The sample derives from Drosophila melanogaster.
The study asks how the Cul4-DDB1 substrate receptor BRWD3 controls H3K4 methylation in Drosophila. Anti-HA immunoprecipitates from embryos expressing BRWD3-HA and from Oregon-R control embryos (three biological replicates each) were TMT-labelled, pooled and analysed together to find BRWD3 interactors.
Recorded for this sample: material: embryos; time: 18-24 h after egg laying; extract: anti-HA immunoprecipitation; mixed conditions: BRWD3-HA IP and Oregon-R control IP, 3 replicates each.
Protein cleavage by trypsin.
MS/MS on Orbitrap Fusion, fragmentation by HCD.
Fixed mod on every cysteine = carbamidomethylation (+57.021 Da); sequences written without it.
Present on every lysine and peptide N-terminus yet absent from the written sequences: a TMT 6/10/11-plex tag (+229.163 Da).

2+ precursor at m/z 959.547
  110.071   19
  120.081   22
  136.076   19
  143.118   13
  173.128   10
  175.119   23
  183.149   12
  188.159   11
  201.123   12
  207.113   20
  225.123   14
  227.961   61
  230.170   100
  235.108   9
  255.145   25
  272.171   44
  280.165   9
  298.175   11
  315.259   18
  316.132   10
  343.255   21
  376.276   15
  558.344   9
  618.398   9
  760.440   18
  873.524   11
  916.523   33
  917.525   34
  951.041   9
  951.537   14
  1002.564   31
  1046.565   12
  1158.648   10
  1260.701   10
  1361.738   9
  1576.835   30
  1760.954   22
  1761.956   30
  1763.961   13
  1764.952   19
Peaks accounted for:
m/z 175.12: y1 +R
m/z 272.17: y2 +P
m/z 916.52: y8
m/z 1158.65: y10 +IE
m/z 343.26: b1 +L
m/z 558.34: b3 +TN
m/z 760.44: b5 +TT
m/z 873.52: b6 +I
m/z 1002.56: b7 +E
m/z 255.15: y2-NH3
m/z 315.26: a1
m/z 280.17: int(PLS-H2O)
m/z 298.18: int(PLS)
m/z 120.08: immonium F
m/z 230.17: tag ion
m/z 917.53: y8 iso1
Call: LTNTTIEPLSFTVPR, probability 99%
Mods: only the fixed ones; Intensity explained: 51%; Backbone bonds with an ion: 7 of 14; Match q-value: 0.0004; Protein's organism: Drosophila melanogaster